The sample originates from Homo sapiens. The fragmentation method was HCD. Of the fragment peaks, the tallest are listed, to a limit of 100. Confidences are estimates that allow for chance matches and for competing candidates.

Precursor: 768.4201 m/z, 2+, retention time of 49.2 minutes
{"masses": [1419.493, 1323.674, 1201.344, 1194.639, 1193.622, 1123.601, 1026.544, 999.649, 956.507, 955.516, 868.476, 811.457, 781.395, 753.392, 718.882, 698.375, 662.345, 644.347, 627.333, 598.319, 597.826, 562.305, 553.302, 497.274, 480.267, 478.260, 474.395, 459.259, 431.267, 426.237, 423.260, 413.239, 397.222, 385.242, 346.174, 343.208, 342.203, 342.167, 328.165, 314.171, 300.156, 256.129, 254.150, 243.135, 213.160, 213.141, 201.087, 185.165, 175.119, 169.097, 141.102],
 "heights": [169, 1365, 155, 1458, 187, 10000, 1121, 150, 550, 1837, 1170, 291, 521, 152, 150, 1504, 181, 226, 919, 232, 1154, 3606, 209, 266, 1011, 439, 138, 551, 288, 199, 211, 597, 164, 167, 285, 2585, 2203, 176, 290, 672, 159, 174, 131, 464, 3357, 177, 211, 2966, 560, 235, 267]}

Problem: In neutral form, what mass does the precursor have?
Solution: Neutral mass = 2 × (m/z − 1.00728) = 1534.826 Da.

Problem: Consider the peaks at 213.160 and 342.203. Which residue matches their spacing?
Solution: Subtraction gives 129.043, which matches the residue mass of glutamate (E) (129.043).

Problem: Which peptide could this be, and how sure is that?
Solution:
  VLEAPASGLAFHPAR	99%

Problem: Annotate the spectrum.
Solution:
175.12 y1
343.21 y3
480.27 y4
627.33 y5
698.38 y6
811.46 y7
868.48 y8
955.52 y9
478.26 y9++
1026.54 y10
1123.60 y11
562.31 y11++
1194.64 y12
597.83 y12++
1323.67 y13
662.35 y13++
718.88 y14++
213.16 b2
342.20 b3
413.24 b4
1193.62 b12
553.30 y11-H2O++
185.17 a2
385.24 a4
141.10 internal AP-CO
169.10 internal AP
201.09 internal EA
243.14 internal LE
256.13 internal PAS
314.17 internal LEA
426.24 internal PASGL
497.27 internal PASGLA